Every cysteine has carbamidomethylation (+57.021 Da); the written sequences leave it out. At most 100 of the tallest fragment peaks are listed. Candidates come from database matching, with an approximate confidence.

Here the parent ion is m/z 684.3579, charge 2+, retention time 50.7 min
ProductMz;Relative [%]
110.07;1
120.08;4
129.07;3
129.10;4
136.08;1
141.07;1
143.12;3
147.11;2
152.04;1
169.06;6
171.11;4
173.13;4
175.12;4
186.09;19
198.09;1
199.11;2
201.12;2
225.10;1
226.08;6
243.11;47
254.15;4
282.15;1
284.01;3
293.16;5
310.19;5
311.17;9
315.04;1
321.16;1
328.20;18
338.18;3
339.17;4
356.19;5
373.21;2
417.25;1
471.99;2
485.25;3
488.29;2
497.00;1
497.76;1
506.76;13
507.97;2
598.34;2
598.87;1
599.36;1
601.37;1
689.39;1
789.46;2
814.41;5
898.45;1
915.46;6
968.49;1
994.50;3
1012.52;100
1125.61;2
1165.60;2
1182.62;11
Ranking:
- GQGLPTESLFYR, probability 99%
Theoretical neutral mass: 1366.6881 Da; Share of listed intensity explained: 82%; Cleavages seen: 9 of 11; Protein match: Probable methyltransferase-like protein 25 (METTL25, Q8N6Q8); Neutral mass: 1366.701 Da; Order not fixed by the main ion series: G1-Q2, E7-S8
What each peak is:
120.08: imm. F
136.08: imm. Y
143.12: internal GL-CO
169.06: b2-NH3
171.11: internal GL
173.13: internal SL-CO
175.12: y1
186.09: b2
199.11: internal PT
201.12: internal SL
225.10: b3-H2O
226.08: b3-NH3
243.11: b3
321.16: y2-NH3
328.20: a4
338.18: y2
339.17: b4-NH3
356.19: b4
485.25: y3
497.76: y8-H2O++
506.76: y8++
598.34: y4
814.41: y6
915.46: y7
994.50: y8-H2O
1012.52: y8
1165.60: y10-NH3
1182.62: y10

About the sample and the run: The material is from Homo sapiens. Fragmentation was carried out by HCD.